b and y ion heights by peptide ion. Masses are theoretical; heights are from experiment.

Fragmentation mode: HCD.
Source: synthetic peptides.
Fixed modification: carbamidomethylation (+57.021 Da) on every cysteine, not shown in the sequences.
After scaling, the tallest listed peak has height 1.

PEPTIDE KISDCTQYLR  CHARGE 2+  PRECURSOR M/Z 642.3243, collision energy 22
175.119	0.130 = y1
242.186	0.260 = b2
288.203	0.020 = y2
329.218	0.040 = b3
444.245	0.570 = b4
451.266	0.050 = y3
578.277	0.120 = y9(2+)
579.325	0.030 = y4
680.373	0.080 = y5
840.403	0.620 = y6
955.430	0.100 = y7
996.445	0.020 = b8
1042.462	1.000 = y8
1109.530	0.080 = b9
1155.546	0.460 = y9

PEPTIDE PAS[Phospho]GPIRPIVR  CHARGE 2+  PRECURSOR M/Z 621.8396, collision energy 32
169.097	0.100 = b2
175.119	0.730 = y1
274.187	0.060 = y2
425.785	0.050 = y7(2+)
454.295	1.000 = y8(2+)
484.324	0.270 = y4
537.795	0.040 = y9(2+)

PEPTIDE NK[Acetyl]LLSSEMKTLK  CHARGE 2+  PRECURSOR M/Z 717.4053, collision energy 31
147.113	0.100 = y1
260.197	0.030 = y2
285.156	1.000 = b2
361.245	0.060 = y3
398.240	0.430 = b3
489.340	0.050 = y4
511.324	0.070 = b4
620.380	0.070 = y5
660.384	0.080 = y11(2+)
685.388	0.020 = b6
749.423	0.030 = y6
836.455	0.150 = y7
923.487	0.490 = y8
1036.571	0.600 = y9
1149.655	0.580 = y10
1174.614	0.020 = b10

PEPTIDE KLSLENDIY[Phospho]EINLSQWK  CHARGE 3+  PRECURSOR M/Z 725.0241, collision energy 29
147.113	0.070 = y1
333.192	0.240 = y2
461.251	0.050 = y3
548.283	0.530 = y4
571.345	0.120 = b5
578.768	0.240 = b9(2+)
661.367	0.330 = y5
685.388	0.040 = b6
775.410	1.000 = y6
800.415	0.600 = b7
888.494	0.200 = y7
913.499	0.670 = b8
1017.536	0.210 = y8
1156.529	0.150 = b9
1260.566	0.360 = y9
1285.571	0.600 = b10

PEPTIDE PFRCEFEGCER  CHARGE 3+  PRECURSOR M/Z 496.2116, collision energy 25
175.119	0.070 = y1
232.600	0.020 = y3(2+)
245.128	0.030 = b2
261.110	0.050 = y4(2+)
281.134	0.030 = b4(2+)
304.162	0.050 = y2
325.632	0.020 = y5(2+)
345.655	0.360 = b5(2+)
399.166	0.040 = y6(2+)
401.230	0.020 = b3
419.189	0.370 = b6(2+)
464.192	0.100 = y3
483.711	0.560 = b7(2+)
512.221	0.050 = b8(2+)
521.214	0.910 = y4
592.237	0.010 = b9(2+)
621.753	0.320 = y9(2+)
650.256	0.540 = y5
656.758	0.030 = b10(2+)
690.303	0.180 = b5
695.287	1.000 = y10(2+)
797.325	0.130 = y6
837.371	0.100 = b6
966.414	0.030 = b7